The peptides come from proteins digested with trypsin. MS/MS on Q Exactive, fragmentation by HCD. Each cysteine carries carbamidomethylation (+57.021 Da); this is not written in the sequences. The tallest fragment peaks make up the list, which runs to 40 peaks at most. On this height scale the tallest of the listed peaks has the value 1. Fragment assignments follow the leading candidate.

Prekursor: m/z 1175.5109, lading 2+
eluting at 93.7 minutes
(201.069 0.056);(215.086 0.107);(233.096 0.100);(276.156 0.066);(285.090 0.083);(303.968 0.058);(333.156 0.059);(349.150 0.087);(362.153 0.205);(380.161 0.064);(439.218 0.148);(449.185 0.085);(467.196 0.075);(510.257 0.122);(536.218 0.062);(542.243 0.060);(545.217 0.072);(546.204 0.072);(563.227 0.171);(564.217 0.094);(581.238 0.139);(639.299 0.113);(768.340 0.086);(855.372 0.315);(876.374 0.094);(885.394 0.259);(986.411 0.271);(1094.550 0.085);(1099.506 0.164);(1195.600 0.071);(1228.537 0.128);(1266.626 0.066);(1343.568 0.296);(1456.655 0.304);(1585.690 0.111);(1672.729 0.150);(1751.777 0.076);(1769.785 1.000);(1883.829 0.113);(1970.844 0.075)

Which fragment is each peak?
- y2+, 276.156
- y3+, 439.218
- y4+, 510.257
- y5+, 639.299
- y6+, 768.340
- y7+, 855.372
- y8+, 986.411
- y9+, 1099.506
- y10+, 1228.537
- y11+, 1343.568
- y12+, 1456.655
- y13+, 1585.690
- y14+, 1672.729
- y15+, 1769.785
- y15++, 885.394
- y16+, 1883.829
- y17+, 1970.844
- b2+, 233.096
- b3+, 380.161
- b4+, 467.196
- b5+, 581.238
- y15-H2O+, 1751.777
- b2-H2O+, 215.086
- b3-H2O+, 362.153
- b4-H2O+, 449.185
- b5-H2O+, 563.227
- b5-NH3+, 564.217
- internal FSN, 349.150
- internal PSELD, 542.243

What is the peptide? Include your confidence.
#1 MTFSNPSELDELMSEEAYEK, probability 99%

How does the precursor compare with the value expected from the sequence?
Theoretical m/z 1175.5087; mass error +1.9 ppm.

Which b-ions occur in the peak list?
b2, b3, b4 and b5.

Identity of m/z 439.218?
Peak m/z 439.218 -> y3+: the last 3 residues (YEK), charge 1+.